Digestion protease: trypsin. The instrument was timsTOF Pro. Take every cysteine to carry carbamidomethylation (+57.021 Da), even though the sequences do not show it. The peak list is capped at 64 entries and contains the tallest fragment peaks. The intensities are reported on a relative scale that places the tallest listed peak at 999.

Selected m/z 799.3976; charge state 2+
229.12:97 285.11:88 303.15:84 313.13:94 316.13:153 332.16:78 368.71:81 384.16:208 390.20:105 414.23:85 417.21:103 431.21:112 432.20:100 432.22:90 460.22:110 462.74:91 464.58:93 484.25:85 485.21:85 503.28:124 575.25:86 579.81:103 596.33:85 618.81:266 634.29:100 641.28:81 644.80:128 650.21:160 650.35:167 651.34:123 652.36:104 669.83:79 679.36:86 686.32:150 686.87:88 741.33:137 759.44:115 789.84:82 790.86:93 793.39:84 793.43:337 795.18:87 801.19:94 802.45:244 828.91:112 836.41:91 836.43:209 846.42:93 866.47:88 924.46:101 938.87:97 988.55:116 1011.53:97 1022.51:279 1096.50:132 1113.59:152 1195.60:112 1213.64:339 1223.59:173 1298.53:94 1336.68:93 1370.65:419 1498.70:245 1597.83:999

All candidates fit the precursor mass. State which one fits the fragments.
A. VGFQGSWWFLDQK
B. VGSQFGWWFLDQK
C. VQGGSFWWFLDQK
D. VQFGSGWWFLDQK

Choose D, VQFGSGWWFLDQK. The b and y ion matches total 7 for A, 6 for B, 7 for C and 9 for D.

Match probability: 0.99
Peaks accounted for: 390.20 [y3]; 432.22 [b4]; 503.28 [y4]; 650.35 [y5]; 836.43 [y6]; 1022.51 [y7]; 1223.59 [y10]; 1370.65 [y11]; 1498.70 [y12]